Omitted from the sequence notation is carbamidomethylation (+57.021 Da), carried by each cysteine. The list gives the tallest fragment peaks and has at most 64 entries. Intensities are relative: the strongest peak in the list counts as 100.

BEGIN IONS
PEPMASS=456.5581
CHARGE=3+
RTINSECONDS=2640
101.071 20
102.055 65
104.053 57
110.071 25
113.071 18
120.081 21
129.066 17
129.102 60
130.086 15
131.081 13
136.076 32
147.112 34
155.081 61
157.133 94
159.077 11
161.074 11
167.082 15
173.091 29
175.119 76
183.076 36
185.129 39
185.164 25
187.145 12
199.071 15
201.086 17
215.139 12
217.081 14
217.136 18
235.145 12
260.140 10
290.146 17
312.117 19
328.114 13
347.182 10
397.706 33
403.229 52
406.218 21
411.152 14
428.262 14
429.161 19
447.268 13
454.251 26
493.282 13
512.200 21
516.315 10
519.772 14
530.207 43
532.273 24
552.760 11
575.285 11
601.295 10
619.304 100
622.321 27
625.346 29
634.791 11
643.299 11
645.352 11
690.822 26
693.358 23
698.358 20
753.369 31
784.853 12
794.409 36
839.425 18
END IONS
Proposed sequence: EAEMLTAEAM(ox)KK (0.99)
Formula: C56H98N14O21S2; Calculated mass: 1366.6472 Da; Share of listed intensity explained: 32%; Protein: ATP synthase subunit b 1 (atpF1, Q1MKS9); Protein positions: 83-94; Species: Rhizobium johnstonii; Measured neutral mass: 1366.652 Da; Order taken from the database: E1-A2, A9-K11
Assignments:
102.055: a1
104.053: imm M
129.102: y1-H2O
130.086: y1-NH3
147.112: y1
173.091: a2
183.076: b2-H2O
201.086: b2
312.117: b3-H2O
347.182: y6++
397.706: y7++
454.251: y8++
493.282: y4
519.772: y9++
575.285: y10-H2O++
622.321: y5
693.358: y6
794.409: y7

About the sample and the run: The digest was prepared with trypsin. The fragmentation method was HCD, and the measurements were made on Orbitrap Exploris 480.